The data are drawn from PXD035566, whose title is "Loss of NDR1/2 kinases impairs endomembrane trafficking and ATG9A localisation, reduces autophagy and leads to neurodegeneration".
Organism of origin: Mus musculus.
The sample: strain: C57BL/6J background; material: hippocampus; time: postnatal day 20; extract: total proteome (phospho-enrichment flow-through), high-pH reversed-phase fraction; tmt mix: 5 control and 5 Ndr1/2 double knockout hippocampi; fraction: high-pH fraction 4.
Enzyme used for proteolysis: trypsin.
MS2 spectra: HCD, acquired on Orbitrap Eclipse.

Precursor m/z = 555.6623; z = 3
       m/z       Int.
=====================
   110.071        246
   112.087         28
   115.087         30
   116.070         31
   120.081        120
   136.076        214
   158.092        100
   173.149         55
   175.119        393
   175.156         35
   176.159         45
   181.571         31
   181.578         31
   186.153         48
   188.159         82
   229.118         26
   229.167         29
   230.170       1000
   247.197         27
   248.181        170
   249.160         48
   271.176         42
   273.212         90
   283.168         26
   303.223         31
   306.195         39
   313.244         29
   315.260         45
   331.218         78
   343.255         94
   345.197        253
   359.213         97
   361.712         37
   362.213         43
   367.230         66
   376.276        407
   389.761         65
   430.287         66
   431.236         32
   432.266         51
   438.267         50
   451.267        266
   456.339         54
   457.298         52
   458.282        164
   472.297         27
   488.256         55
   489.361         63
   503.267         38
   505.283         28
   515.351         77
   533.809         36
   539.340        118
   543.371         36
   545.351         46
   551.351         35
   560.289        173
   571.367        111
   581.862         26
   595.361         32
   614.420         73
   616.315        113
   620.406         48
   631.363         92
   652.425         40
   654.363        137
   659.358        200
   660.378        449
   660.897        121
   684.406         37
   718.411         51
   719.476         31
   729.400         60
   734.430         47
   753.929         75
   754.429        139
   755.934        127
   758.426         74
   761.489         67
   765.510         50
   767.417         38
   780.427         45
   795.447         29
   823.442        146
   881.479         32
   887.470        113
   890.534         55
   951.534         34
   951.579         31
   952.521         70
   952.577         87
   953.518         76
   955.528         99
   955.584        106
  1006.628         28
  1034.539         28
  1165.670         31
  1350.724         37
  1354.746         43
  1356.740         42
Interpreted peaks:
| m/z | ion |
|---|---|
| 112.087 | R-NH3 immonium |
| 120.081 | F immonium |
| 230.170 | whole tag |
| 345.197 | b1 |
| 376.276 | y1 |
| 389.761 | y4++ |
| 503.267 | b3 |
| 515.351 | y2-NH3 |
| 560.289 | b4 |
| 581.862 | y8++ |
| 614.420 | y3-NH3 |
| 631.363 | a5 |
| 659.358 | b5 |
| 660.897 | y10++ |
| 758.426 | b6 |
| 761.489 | y4-NH3 |
| 887.470 | b7 |
| 890.534 | y5-NH3 |
| 1006.628 | y6 |
| 1034.539 | b8 |
Likeliest peptide: [+229.1629]-DGTGVVEFVRK[+229.1629] (99%)
Modifications: a TMT 6/10/11-plex tag on the N-terminus and a TMT 6/10/11-plex tag on K11
Chemical formula: C69[13C]8H127N17[15N]2O21
Explained intensity: 34%
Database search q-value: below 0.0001
From protein: Serine/arginine-rich splicing factor 1 (Srsf1, Q6PDM2)
Organism: Mus musculus
Neutral mass: 1663.965 Da
Stretches of unproven order: G2-T3, V9-R10